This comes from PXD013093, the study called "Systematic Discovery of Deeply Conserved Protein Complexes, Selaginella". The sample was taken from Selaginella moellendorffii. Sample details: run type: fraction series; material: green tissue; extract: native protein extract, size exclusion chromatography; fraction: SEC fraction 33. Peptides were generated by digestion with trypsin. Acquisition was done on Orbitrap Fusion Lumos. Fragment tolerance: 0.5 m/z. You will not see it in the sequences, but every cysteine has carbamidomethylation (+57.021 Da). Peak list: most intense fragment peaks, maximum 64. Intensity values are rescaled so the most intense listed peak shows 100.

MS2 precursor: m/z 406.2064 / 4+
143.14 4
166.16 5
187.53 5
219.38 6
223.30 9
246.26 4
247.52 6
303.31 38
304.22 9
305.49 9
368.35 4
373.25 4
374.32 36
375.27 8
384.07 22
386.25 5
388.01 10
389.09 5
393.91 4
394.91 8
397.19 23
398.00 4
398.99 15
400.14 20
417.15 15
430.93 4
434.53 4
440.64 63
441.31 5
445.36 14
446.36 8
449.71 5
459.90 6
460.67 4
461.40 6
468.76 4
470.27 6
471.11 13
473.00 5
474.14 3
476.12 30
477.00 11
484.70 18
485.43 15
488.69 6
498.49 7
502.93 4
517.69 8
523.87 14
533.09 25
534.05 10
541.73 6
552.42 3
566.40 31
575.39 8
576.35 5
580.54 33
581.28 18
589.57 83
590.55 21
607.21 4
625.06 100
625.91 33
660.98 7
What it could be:
1) DVTGHGSHVSSIAAGAR | 0.99
Modifications: none
Chemical formula: C66H108N24O24
Calculated monoisotopic mass: 1620.7968 Da
Backbone bonds with an ion: 7 of 16
Marked peaks: b13++ = 625.06, b12++ = 589.57, b14+++ = 440.64, y3 = 303.31, y4 = 374.32, b12-H2O++ = 580.54, b11++ = 533.09, y10++ = 484.70, b11-H2O++ = 523.87, y5 = 445.36, y5++ = 223.30, y4 isotope = 375.27, y2 = 246.26, b4 = 373.25